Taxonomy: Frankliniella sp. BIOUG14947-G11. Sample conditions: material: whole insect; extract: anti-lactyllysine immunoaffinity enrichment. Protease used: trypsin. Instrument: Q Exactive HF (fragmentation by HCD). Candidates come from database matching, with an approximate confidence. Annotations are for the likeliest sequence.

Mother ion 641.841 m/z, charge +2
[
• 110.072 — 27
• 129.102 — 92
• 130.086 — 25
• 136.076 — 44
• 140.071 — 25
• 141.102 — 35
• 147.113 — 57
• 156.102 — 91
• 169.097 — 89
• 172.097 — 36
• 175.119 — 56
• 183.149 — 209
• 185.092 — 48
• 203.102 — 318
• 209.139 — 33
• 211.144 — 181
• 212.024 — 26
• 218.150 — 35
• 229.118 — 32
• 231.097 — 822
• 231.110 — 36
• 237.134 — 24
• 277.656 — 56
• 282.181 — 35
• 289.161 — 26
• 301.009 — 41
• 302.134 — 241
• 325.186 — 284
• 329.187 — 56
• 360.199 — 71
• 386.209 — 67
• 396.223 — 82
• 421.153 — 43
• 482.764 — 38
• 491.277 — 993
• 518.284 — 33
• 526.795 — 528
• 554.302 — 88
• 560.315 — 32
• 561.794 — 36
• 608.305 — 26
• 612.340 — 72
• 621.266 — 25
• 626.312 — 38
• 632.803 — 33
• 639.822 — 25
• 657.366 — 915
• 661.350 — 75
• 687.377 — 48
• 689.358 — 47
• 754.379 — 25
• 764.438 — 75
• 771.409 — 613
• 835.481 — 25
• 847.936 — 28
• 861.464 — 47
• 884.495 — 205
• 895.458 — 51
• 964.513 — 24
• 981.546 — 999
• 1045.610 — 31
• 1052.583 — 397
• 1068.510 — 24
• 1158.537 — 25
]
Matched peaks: 141.102 -> internal-AP-CO, 169.097 -> internal-AP, 175.119 -> y1, 183.149 -> internal-PL-CO, 203.102 -> a2, 211.144 -> internal-PL, 231.097 -> b2, 282.181 -> internal-APL, 289.161 -> y2, 302.134 -> b3, 325.186 -> internal-PLN, 329.187 -> y5++, 360.199 -> y3, 386.209 -> y6++, 396.223 -> internal-APLN, 482.764 -> y8-NH3++, 491.277 -> y8++, 518.284 -> y9-NH3++, 526.795 -> y9++, 560.315 -> y4, 608.305 -> b6-H2O, 626.312 -> b6, 657.366 -> y5, 754.379 -> y6-NH3, 771.409 -> y6, 884.495 -> y7, 964.513 -> y8-NH3, 981.546 -> y8, 1052.583 -> y9
Match: TEAPLNPK[Lactyl]ANR, probability 0.90
Elemental formula: C54H91N17O19; Calculated mass: 1281.6677 Da; Share of listed intensity explained: 83%; Cleavages seen: 9 of 10; Precursor neutral mass: 1281.667 Da; Termini: one end was not made by the enzyme; Residues whose order the peaks leave open: T1-E2